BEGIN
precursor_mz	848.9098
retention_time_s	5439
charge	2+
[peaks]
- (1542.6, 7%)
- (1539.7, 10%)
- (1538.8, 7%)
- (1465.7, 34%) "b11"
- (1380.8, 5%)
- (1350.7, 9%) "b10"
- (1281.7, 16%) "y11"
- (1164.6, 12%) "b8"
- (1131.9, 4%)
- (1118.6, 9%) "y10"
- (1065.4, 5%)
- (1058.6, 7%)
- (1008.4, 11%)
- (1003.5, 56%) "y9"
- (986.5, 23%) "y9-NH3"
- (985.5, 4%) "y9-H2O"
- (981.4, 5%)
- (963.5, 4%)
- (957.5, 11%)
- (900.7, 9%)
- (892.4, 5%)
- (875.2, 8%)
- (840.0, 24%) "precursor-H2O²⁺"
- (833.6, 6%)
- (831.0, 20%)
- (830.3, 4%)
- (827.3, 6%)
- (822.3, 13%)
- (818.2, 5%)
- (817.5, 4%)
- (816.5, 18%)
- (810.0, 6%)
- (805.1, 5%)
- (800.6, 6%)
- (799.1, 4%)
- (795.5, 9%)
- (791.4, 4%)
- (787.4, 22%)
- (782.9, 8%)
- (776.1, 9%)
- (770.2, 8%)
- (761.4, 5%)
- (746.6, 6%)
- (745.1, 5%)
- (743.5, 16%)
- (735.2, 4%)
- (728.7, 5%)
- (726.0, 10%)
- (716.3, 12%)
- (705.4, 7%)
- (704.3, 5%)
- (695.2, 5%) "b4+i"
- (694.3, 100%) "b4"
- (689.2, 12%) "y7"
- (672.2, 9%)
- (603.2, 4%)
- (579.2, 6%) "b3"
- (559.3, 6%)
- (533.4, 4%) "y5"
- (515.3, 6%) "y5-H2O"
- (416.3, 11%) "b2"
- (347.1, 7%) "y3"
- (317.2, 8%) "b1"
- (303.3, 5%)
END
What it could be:
1. [+229.1629]-SVYDQWGVGEDGR (near certain, 99%)
Modified residues: a TMT 6/10/11-plex tag on the N-terminus
Monoisotopic mass: 1695.8056 Da
Matched intensity: 49%
Cleavages seen: 8 of 12
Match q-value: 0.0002
From protein: RING-type domain-containing protein (PAPYR_9085, A0ABQ8U980)
Residues: 198-210
Species: Paratrimastix pyriformis
Observed mass: 1695.805 Da
Order taken from the database: Q5-W6, G7-V8, G9-E10, G12-R13

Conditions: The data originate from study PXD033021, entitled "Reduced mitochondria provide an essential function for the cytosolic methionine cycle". Species: Paratrimastix pyriformis. Sample conditions: material: cells; tmt channels: differential centrifugation subcellular fractions (LOPIT). Digestion protease: trypsin. The measurements used Orbitrap Fusion as the mass spectrometer and CID for fragmentation. The fragment scans are low resolution (about ±0.5 m/z).